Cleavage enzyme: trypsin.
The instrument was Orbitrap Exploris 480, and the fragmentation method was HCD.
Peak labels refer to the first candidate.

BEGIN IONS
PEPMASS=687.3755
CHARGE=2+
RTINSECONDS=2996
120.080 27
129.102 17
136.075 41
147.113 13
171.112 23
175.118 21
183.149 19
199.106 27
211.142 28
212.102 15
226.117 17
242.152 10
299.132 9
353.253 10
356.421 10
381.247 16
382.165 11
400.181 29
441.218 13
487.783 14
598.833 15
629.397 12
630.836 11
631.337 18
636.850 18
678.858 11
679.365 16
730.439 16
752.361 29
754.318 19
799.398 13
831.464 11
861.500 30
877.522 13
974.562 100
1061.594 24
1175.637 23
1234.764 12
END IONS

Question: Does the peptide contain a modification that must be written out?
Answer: No.

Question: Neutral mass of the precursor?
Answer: Computed: 1372.736 Da. Method: (m/z − 1.00728) × 2.

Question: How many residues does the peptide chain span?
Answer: Its length is 12 residues.

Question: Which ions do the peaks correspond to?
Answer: 175.118 [y1 +R], 629.397 [y5], 730.439 [y6 +T], 877.522 [y7 +F], 974.562 [y8 +P], 487.783 [y8++], 1061.594 [y9 +S], 1175.637 [y10 +N], 636.850 [y11++ +P], 199.106 [b2 +TP], 400.181 [b4 +NS], 382.165 [b4-H2O], 171.112 [a2], 678.858 [p-NH3++], 212.102 [PN internal], 299.132 [PNS internal], 120.080 [Imm-F], 679.365 [p-NH3++ iso1]

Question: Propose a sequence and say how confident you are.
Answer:
1) TPNSPFTVEILR (prob. 99%)

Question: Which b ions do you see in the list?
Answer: b2 and b4.